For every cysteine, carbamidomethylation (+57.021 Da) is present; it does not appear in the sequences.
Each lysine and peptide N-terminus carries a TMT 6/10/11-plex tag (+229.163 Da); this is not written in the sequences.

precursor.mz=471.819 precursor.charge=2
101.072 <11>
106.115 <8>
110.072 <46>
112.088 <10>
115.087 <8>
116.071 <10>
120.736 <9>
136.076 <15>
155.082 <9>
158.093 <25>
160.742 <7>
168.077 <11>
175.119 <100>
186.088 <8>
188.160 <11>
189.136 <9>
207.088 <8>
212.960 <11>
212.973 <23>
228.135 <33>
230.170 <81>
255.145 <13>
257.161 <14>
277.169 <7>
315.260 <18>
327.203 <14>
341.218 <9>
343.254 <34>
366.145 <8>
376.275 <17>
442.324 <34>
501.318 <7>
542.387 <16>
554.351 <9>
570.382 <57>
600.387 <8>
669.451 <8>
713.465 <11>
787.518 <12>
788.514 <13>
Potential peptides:
1. IVGAVVR (prob. 0.98)
Modifications: only the fixed ones
Chemical formula: C40[13C]4H80N11[15N]O10
Explained intensity: 60%
Backbone bonds with an ion: 5 of 6
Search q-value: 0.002
Protein match: Leucine-rich repeat-containing protein 47 (LRRC47, Q8N1G4)
Protein positions: 336-342
Protein's organism: Homo sapiens
Measured neutral mass: 941.623 Da
Annotation: 112.088 imm R-NH3 | 158.093 y1-NH3 | 175.119 y1 | 228.135 internal VGA | 230.170 intact tag | 257.161 y2-NH3 | 315.260 a1 | 327.203 internal VGAV | 343.254 b1 | 442.324 b2 | 501.318 y5 | 542.387 a4 | 570.382 b4 | 600.387 y6 | 669.451 b5

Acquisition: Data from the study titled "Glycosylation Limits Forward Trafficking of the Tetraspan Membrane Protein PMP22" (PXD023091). Species of origin: Homo sapiens. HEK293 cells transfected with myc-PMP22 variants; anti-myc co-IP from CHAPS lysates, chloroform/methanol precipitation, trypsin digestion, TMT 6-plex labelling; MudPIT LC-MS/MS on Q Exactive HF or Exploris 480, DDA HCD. Experimental condition: strain: HEK293; material: cell lysate; treatment: anti-myc co-immunoprecipitation (PMP22 bait); extract: anti-myc immunoprecipitate; method: TMT 6-plex, MudPIT LC-MS/MS. The enzyme used for digestion was trypsin. Ions fragmented via HCD.